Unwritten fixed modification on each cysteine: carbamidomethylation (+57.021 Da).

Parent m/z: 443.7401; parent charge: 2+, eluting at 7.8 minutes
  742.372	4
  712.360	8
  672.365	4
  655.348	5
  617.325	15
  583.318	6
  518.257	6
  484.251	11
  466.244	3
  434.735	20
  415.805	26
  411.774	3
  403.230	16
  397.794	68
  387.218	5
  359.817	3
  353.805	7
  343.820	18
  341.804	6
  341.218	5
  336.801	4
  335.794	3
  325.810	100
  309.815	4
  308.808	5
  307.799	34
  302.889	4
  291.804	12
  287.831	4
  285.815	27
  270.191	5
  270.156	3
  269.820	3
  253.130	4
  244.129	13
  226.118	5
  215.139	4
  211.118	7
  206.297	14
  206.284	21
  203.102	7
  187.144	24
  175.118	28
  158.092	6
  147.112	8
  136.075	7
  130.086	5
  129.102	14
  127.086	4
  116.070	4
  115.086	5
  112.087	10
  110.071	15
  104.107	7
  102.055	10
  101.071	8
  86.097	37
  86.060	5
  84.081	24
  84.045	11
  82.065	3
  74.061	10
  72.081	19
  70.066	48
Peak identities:
mz,ion
175.118,y(1) +R
403.230,y(3) +VE
518.257,y(4) +D
617.325,y(5) +V
387.218,y(6)^2 +R
270.156,b(2) +[+42.0106]-AR
484.251,b(4) +VD
583.318,b(5) +V
712.360,b(6) +E
158.092,y(1)-NH3
253.130,b(2)-NH3
466.244,b(4)-H2O
86.060,a(1)
434.735,precursor-H2O^2
72.081,immonium V
84.045,immonium E-H2O
102.055,immonium E
112.087,immonium R-NH3
Candidates, best first:
1) [+42.0106]-ARVDVER (confidence 70%)
2) other (confidence 30%)
Observed mass: 885.466 Da

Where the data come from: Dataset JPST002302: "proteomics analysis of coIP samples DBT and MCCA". Taxon: Mus musculus. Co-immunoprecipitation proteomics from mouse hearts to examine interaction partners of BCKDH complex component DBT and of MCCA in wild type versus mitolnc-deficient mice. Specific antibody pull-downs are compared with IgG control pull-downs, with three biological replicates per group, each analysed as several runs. Protein cleavage by trypsin. Instrument = Q Exactive; fragmentation = HCD.